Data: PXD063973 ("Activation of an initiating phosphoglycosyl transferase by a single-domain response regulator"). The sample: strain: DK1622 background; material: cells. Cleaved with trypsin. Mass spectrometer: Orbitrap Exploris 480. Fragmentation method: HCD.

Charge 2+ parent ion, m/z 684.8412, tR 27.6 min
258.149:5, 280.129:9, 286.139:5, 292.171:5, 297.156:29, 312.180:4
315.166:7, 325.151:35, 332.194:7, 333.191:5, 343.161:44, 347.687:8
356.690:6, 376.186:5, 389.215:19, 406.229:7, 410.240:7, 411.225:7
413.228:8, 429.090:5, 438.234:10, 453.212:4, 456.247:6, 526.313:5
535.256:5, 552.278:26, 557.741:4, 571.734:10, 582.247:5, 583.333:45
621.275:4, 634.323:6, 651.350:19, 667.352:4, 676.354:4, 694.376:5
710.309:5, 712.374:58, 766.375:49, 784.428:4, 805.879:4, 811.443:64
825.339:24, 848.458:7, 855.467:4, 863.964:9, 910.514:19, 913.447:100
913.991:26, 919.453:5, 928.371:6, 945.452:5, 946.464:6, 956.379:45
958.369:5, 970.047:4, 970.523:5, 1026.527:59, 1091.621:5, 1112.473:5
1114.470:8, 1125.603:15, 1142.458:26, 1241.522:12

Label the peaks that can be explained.
332.19 [y3+], 389.22 [y4+], 552.28 [y5+], 651.35 [y6+], 766.38 [y7+], 913.45 [y8+], 1026.53 [y9+], 1125.60 [y10+], 343.16 [b3+], 456.25 [b4+], 535.26 [y5-NH3+], 634.32 [y6-NH3+], 325.15 [b3-H2O+], 438.23 [b4-H2O+], 315.17 [a3+], 376.19 [int LFD]

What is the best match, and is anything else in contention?
- ENVLFDVYGNAK (confidence 99%)

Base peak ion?
The peak at m/z 913.447 is assigned to y8+, which represents the last 8 residues (FDVYGNAK), charge 1+.

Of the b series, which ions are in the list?
b3 and b4.

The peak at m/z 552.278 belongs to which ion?
m/z 552.278: y5+, the last 5 residues (YGNAK), charge 1+.